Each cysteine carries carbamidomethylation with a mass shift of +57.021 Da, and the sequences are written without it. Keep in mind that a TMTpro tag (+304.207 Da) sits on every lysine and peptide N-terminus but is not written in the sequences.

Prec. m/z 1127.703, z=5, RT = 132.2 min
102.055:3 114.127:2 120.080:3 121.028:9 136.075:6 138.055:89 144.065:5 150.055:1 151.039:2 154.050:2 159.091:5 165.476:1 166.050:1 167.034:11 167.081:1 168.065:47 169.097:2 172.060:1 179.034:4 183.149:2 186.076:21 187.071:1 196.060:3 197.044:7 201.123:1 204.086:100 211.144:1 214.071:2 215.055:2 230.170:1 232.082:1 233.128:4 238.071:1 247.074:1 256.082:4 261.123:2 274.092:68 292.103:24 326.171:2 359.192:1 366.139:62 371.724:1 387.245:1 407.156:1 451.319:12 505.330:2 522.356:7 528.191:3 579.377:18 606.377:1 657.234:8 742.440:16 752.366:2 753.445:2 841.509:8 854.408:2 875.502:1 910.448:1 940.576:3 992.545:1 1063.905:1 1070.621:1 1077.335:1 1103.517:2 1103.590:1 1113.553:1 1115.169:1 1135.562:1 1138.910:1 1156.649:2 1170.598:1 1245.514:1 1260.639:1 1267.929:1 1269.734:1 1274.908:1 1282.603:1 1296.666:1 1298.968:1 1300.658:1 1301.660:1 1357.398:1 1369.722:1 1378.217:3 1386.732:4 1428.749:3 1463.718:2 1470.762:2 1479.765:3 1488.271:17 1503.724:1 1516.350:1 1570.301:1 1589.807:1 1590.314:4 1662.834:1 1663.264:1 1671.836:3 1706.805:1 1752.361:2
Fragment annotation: 451.319 = y1, 522.356 = y2, 579.377 = y3, 742.440 = y4, 371.724 = y4 2+, 841.509 = y5, 940.576 = y6, 1156.649 = y8, 1269.734 = y9, 505.330 = b2, 606.377 = b3, 753.445 = b4, 1260.639 = b8, 1503.724 = b10, 138.055 = ox HexNAc fragment, 144.065 = ox HexNAc fragment, 168.065 = ox HexNAc-2H2O, 186.076 = ox HexNAc-H2O, 204.086 = ox HexNAc, 274.092 = ox NeuAc-H2O, 292.103 = ox NeuAc, 366.139 = ox HexHexNAc, 528.191 = ox Hex2HexNAc, 657.234 = ox HexHexNAcNeuAc, 1386.732 = Y0 2+, 1488.271 = Y1 2+, 1589.807 = Y2 2+, 201.123 = internal IS, 407.156 = internal YQD, 102.055 = immonium E, 120.080 = immonium F, 136.075 = immonium Y, 1590.314 = Y2 2+ iso1
Match: SITFN[+2861.0001]ETYQDISEVVYGAK with an M+1 precursor, probability 90%
Modified residues: an N-glycan of composition HexNAc5Hex6NeuAc3 on N5 | Calculated mass: 5632.4515 Da | Explained intensity: 80% | Bonds covered: 12 of 18 | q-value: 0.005 | Source protein: Antithrombin-III (SERPINC1, P41361) | Location: 184-202 | Protein's organism: Bos taurus | Precursor neutral mass: 5633.479 Da (M+1 peak)

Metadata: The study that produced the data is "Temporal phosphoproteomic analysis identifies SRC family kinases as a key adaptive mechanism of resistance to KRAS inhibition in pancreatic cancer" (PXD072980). The sample material stems from Homo sapiens. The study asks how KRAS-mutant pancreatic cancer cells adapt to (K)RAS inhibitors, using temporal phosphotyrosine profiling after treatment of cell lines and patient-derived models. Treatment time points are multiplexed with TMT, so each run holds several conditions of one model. Sample details: strain: Panc 04.03; material: pancreatic cancer cells. Digestion protease: trypsin. Recorded with HCD fragmentation (instrument: Orbitrap Exploris 480).